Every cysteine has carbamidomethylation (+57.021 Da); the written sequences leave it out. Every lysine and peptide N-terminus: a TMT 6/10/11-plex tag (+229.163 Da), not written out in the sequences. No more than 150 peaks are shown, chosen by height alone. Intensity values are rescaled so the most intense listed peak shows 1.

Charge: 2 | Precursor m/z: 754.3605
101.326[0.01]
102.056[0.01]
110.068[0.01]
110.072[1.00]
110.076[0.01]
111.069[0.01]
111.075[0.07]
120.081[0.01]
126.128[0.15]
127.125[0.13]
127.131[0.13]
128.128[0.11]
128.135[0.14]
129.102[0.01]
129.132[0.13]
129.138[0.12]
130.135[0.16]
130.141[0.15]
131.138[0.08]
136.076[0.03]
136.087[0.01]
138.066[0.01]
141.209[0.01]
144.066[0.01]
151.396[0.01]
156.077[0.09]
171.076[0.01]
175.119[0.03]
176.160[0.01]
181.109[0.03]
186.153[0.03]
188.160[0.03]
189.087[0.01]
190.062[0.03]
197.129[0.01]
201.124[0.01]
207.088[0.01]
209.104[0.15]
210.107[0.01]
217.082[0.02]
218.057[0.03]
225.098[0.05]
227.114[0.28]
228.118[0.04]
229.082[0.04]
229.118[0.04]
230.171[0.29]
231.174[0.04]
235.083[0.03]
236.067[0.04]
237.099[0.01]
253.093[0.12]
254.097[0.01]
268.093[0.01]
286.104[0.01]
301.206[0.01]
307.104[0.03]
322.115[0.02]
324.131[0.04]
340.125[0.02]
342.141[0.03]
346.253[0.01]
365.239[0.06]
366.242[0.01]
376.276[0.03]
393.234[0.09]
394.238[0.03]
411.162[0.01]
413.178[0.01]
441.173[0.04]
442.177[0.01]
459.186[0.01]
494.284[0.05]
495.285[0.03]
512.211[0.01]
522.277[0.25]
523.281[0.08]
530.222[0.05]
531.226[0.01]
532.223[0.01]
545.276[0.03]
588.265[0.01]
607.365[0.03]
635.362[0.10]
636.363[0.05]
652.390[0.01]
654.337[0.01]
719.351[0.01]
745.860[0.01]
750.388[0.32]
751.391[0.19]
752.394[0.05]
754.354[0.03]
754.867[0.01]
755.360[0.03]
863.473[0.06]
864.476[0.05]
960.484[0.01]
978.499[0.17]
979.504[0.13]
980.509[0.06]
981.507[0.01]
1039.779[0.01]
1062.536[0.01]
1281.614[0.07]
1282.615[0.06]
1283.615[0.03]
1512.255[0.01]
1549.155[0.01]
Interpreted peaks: 227.114 y2, 342.141 y3, 530.222 y5, 393.234 b1, 522.277 b2, 635.362 b3, 750.388 b4, 863.473 b5, 978.499 b6, 1281.614 b9, 209.104 y2-H2O, 324.131 y3-H2O, 411.162 y4-H2O, 512.211 y5-H2O, 960.484 b6-H2O, 365.239 a1, 494.284 a2, 607.365 a3, 171.076 internal TS-H2O, 189.087 internal TS, 201.124 internal ID-CO, 217.082 internal DT, 225.098 internal DH-CO, 229.118 internal ID, 253.093 internal DH, 322.115 internal SDH-H2O, 340.125 internal SDH, 441.173 internal TSDH, 102.056 imm(E), 110.072 imm(H), 136.076 imm(Y), 230.171 tag ion, 126.128 tag reporter, 127.125 tag reporter, 127.131 tag reporter, 128.128 tag reporter, 128.135 tag reporter, 129.132 tag reporter, 129.138 tag reporter, 130.135 tag reporter, 130.141 tag reporter, 131.138 tag reporter, 111.075 imm(H) iso1, 210.107 y2-H2O iso1, 228.118 y2 iso1, 231.174 tag ion iso1, 254.097 internal DH iso1, 366.242 a1 iso1, 394.238 b1 iso1, 442.177 internal TSDH iso1, 495.285 a2 iso1, 523.281 b2 iso1, 531.226 y5 iso1, 636.363 b3 iso1, 751.391 b4 iso1, 752.394 b4 iso2, 864.476 b5 iso1, 979.504 b6 iso1, 980.509 b6 iso2, 981.507 b6 iso3, 1282.615 b9 iso1, 1283.615 b9 iso2
Possible identities:
1) YEIDLDTSDHA (confidence 99%)
Modifications: only the fixed ones; Calculated monoisotopic mass: 1506.7041 Da; Intensity explained: 87%; Backbone bonds with an ion: 8 of 10; Protein: ATP-dependent 6-phosphofructokinase, muscle type (Pfkm, P47857); Precursor neutral mass: 1506.706 Da; Cleavage: one end was not made by the enzyme

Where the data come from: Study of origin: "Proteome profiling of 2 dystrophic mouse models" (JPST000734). The biological material was derived from Mus musculus. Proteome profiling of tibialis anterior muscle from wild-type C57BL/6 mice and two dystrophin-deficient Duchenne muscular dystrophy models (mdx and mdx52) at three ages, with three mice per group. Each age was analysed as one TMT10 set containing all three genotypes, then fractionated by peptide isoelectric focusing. Muscle cryosections lysed in SDS, filter-aided digestion with trypsin, TMT10plex labelling, IPG-IEF pH 3.7-4.9 peptide fractionation; nanoLC C18 with DMSO/formic acid gradient, Q Exactive data-dependent top-5 HCD. Sample details: strain: C57BL/6 background; material: tibialis anterior muscle; health: mixed: healthy and Duchenne muscular dystrophy models; time: 80 weeks of age; multiplexed genotypes: wild type, mdx, mdx52 (3 mice each); fraction: IEF fraction 03. Proteins were subjected to digestion with trypsin. These are HCD spectra acquired on Q Exactive.